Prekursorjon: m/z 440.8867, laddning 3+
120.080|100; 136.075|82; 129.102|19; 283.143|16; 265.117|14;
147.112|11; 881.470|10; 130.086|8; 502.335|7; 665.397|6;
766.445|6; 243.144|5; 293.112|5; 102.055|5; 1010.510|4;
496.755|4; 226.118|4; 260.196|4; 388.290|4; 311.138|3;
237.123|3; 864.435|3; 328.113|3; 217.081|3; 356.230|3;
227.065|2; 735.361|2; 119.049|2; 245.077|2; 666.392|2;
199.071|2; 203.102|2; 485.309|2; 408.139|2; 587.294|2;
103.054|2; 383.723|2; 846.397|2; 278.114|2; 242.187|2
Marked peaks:
mz,ion
147.112,y1 +K
260.196,y2 +L
388.290,y3 +K
502.335,y4 +N
665.397,y5 +Y
766.445,y6 +T
383.723,y6^2
881.470,y7 +D
1010.510,y8 +E
587.294,y9^2 +Y
311.138,b2 +FY
129.102,y1-H2O
130.086,y1-NH3
242.187,y2-H2O
485.309,y4-NH3
864.435,y7-NH3
496.755,y8-H2O^2
283.143,a2
199.071,int. DT-H2O
217.081,int. DT
227.065,int. ED-H2O
237.123,int. TY-CO
243.144,int. NK
245.077,int. ED
265.117,int. TY
278.114,int. YN
293.112,int. YE
356.230,int. NKL
408.139,int. YED
102.055,immonium E
120.080,immonium F
136.075,immonium Y
Putative peptide: FYEDTYNKLK, very high, 99%
Elemental formula: C62H89N13O19
Calculated monoisotopic mass: 1319.6398 Da
Explained intensity: 95%
Backbone bonds with an ion: 9 of 9
Neutral mass: 1319.638 Da
Order not shown by the fragments: none

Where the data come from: The digest was prepared with trypsin. Spectra were acquired on Orbitrap Exploris 480.